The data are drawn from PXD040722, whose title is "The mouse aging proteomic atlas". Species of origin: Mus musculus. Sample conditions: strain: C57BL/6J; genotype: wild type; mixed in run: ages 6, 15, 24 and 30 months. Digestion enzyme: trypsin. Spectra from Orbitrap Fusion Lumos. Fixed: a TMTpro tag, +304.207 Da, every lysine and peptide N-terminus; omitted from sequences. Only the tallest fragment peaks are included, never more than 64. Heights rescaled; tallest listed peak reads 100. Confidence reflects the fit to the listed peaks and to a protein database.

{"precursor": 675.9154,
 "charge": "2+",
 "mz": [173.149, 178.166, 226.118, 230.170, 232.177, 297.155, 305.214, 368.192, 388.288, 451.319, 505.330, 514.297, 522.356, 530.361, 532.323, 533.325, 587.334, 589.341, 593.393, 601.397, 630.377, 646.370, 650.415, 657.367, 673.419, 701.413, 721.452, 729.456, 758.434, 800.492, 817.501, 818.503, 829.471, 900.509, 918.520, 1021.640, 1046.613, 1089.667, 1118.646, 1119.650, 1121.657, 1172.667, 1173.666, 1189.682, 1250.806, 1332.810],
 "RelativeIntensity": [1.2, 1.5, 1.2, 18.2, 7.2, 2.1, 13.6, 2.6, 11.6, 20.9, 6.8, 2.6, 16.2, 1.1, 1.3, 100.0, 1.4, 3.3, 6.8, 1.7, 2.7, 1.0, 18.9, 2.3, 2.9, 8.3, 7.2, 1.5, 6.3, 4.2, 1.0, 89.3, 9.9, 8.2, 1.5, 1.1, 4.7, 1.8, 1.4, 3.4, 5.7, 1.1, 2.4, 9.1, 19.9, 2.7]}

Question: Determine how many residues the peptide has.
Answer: 7 residues.

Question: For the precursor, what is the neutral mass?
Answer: 1349.816 Da. Working: subtract the proton mass 1.00728 from the m/z, then multiply by 2.

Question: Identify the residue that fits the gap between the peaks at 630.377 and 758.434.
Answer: For a gap of 128.057, the match is glutamine (Q), with residue mass 128.059.

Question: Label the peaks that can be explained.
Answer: b2+ = 533.325 | y5+ = 818.503 | y1+ = 451.319 | y2+ = 522.356 | tag ion = 305.214 | b5+ = 829.471 | b6+ = 900.509 | y4+ = 721.452 | y3+ = 593.393 | a2+ = 505.330 | b4+ = 758.434 | b3+ = 630.377 | int. PQAA = 368.192 | int. PQA = 297.155 | int. PQ = 226.118

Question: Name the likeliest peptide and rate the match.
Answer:
#1 DIPQAAK (prob. 0.98)

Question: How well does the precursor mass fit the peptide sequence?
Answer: m/z calculated: 675.9155. Resulting error: -0.1 ppm.